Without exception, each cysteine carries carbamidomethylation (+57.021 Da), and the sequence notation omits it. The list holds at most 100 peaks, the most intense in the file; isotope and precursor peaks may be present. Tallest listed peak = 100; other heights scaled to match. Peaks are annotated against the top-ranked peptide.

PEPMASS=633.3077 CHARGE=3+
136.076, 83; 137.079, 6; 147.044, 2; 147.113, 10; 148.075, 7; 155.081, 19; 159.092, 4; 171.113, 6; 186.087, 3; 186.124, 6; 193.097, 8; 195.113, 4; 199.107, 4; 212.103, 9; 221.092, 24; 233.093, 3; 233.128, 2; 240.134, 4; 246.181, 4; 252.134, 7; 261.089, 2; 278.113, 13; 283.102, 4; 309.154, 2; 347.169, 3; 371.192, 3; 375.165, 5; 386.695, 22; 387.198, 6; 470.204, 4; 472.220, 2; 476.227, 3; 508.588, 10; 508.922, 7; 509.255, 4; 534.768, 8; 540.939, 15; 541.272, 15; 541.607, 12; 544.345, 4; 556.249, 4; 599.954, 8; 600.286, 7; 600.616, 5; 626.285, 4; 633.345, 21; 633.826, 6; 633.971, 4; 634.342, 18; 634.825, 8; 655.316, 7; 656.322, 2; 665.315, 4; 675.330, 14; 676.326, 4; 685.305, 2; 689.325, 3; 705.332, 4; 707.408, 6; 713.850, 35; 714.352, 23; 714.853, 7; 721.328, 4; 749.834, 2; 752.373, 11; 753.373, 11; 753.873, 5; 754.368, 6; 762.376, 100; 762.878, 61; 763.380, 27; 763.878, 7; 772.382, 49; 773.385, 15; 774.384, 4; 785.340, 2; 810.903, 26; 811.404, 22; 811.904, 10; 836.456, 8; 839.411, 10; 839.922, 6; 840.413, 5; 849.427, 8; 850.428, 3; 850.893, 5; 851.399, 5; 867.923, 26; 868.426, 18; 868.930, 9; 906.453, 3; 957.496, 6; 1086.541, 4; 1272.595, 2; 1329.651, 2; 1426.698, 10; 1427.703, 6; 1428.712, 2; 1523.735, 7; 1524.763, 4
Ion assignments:
136.076  imm. Y
137.079  imm. Y+i
147.113  y1
155.081  internal GP
159.092  imm. W
186.124  internal GK
193.097  a2
195.113  internal PP
212.103  internal GGP
221.092  b2
252.134  internal GPP
278.113  b3
309.154  internal GGPP
347.169  a4
375.165  b4
386.695  y8^2
387.198  y8^2+i
470.204  internal PGWE
472.220  b5
534.768  y11-18^2
540.939  y16^3
541.272  y16^3+i
541.607  y16^3+2i
626.285  b7
655.316  internal PGWEGK
656.322  internal PGWEGK+i
675.330  y7
689.325  b14^2
705.332  y14-17^2
713.850  y14^2
714.352  y14^2+i
714.853  y14^2+2i
762.376  y15^2
762.878  y15^2+i
763.380  y15^2+2i
763.878  y15^2+3i
772.382  y8
773.385  y8+i
774.384  y8+2i
810.903  y16^2
811.404  y16^2+i
811.904  y16^2+2i
839.411  y17^2
867.923  y18^2
868.426  y18^2+i
868.930  y18^2+2i
957.496  y10
1086.541  y11
1329.651  y13
1426.698  y14
1427.703  y14+i
1428.712  y14+2i
1523.735  y15
Match: YGGPPPGWEGKPPGTGSEK - high, 99%
Chemical formula: C86H124N22O27
Explained intensity: 76%
Cleavages seen: 13 of 18
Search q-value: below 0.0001
Taxon: Nematostella vectensis
Residues the ladder does not order: G10-K11, P13-G14, T15-E18

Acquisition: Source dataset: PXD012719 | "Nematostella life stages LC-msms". Biological source: Nematostella vectensis. The protease here was trypsin. Tandem mass spectra were obtained on Q Exactive by means of HCD fragmentation.